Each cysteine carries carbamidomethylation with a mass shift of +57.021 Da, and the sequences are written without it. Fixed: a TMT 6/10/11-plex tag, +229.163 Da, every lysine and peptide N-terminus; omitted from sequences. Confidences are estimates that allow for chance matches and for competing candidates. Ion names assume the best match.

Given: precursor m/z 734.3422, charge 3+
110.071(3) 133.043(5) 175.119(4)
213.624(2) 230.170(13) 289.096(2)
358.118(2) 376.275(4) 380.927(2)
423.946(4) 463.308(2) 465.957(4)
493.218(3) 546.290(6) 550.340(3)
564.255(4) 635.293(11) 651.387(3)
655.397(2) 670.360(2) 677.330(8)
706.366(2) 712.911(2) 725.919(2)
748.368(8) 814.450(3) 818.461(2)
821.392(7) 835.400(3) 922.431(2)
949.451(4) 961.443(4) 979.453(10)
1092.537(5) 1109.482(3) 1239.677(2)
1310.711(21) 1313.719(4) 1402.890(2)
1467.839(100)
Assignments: 175.119 = y1 | 493.218 = y4 | 564.255 = y5 | 635.293 = y6 | 821.392 = y8 | 949.451 = y9 | 1109.482 = y10 | 546.290 = b3 | 677.330 = b4 | 748.368 = b5 | 835.400 = b6 | 922.431 = b7 | 979.453 = b8 | 1092.537 = b9 | 961.443 = b8-H2O | 133.043 = Imm-C(cam) | 230.170 = tag ion
Possible sequences:
1. CGVMASSGLCQSVAASCAR: secure
Modifications: only the fixed ones; Elemental formula: C83[13C]4H150N27[15N]O30S4; Monoisotopic mass: 2200.0060 Da; Intensity explained: 37%; Cleavages seen: 13 of 18; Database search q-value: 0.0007; From protein: Microfibrillar-associated protein 2 (MFAP2, P55001); Residues: 160-178; Species: Homo sapiens; Observed mass: 2200.005 Da

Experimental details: This one is from Homo sapiens. Conditions of this sample: material: esophageal biopsy; multiplexed: Barrett's esophagus, paired adjacent normal and non-Barrett's control biopsies. Digest: trypsin. These spectra were measured on Q Exactive HF-X. Processing: isotope clusters collapsed and converted to charge 1; other peaks left as measured.